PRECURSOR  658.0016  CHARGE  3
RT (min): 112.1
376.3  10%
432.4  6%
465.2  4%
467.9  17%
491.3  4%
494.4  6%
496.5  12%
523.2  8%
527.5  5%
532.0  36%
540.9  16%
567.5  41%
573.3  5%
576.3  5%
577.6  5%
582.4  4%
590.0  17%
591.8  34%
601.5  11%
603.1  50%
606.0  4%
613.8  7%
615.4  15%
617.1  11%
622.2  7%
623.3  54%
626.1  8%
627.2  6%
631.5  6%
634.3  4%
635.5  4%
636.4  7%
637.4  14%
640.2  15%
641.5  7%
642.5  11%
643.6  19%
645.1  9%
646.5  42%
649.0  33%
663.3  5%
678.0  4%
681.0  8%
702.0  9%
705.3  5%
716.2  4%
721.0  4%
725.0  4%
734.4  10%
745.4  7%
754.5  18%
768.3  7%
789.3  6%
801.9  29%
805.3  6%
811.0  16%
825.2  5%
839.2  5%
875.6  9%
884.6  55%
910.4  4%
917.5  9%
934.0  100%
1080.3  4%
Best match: [TMT6plex]-YTPSGQAGAAASESLFVS - probable, 90%
PTMs: a TMT 6/10/11-plex tag on the N-terminus | Calculated mass: 1970.9788 Da | Precursor mass error: +2.1 ppm | Intensity explained: 52% | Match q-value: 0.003 | Neutral mass: 1970.983 Da | Residues the ladder does not order: Y1-T2, P3-A7, G8-A9, E13-S14
Labelled peaks: 934.0 (b17++); 884.6 (b16++); 603.1 (b11++); 646.5 (b12++); 567.5 (b10++); 532.0 (b9++); 801.9 (b15-H2O++); 754.5 (b14++); 467.9 (b7++); 811.0 (b15++); 637.4 (b12-H2O++); 917.5 (b7-NH3); 875.6 (b16-H2O++); 702.0 (b13-H2O++); 768.3 (y7); 494.4 (b2); 663.3 (y6-H2O); 573.3 (b3-H2O); 910.4 (y9); 465.2 (y4)

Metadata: Organism of origin: Homo sapiens. Proteins were digested with trypsin. The instrument in this experiment was Orbitrap Fusion; ions were fragmented by CID. Fragment m/z values are accurate only to about 0.5.